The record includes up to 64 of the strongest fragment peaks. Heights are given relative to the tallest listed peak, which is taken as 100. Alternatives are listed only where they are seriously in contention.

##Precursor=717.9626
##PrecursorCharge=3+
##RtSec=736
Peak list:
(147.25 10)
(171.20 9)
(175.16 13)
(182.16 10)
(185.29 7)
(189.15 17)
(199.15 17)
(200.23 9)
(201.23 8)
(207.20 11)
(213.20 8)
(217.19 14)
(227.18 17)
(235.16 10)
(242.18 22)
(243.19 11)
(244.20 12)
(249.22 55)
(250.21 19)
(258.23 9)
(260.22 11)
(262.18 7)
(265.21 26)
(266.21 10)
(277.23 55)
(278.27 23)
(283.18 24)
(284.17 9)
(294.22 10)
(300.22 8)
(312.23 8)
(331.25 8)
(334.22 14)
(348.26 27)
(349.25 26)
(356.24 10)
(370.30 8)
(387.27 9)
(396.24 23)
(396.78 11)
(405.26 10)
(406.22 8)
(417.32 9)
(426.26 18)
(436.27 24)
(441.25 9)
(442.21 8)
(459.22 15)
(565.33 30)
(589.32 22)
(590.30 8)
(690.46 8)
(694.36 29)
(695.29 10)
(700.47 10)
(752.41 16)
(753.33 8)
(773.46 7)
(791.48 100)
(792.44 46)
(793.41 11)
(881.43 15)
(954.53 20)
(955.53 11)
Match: SSHNYYETSEYPEESSSR
Confidence in the match: confident
PTMs: none
Theoretical neutral mass: 2150.8665 Da
Precursor mass error: -0.2 ppm
Explained intensity: 47%
Backbone bonds with an ion: 12 of 17
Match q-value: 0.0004
Observed mass: 2150.866 Da
Peak labels:
* 791.48 = y7
* 792.44 = y7 isotope
* 565.33 = y5
* 694.36 = y6
* 349.25 = y3
* 436.27 = y4
* 283.18 = y5(2+)
* 396.24 = y7(2+)
* 589.32 = b5
* 954.53 = y8
* 426.26 = b4
* 752.41 = b6
* 881.43 = b7
* 175.16 = y1 or b2
* 244.20 = y2-H2O
* 955.53 = y8 isotope
* 147.25 = a2
* 695.29 = y6 isotope
* 294.22 = b3-H2O
* 441.25 = b7(2+)
* 331.25 = y3-H2O
* 312.23 = b3
* 590.30 = b5 isotope
* 753.33 = b6 isotope
* 262.18 = y2

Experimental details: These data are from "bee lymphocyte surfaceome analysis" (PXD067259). The sample derives from Apis mellifera. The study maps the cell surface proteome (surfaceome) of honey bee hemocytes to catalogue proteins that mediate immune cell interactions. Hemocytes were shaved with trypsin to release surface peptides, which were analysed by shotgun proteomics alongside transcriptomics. Sample conditions: material: hemocytes; extract: cell-surface tryptic shaving peptides. The protein sample was treated with trypsin for digestion. Instrument = Orbitrap Exploris 240; fragmentation = HCD. Fragments were measured at unit resolution, so match them within 0.5 m/z.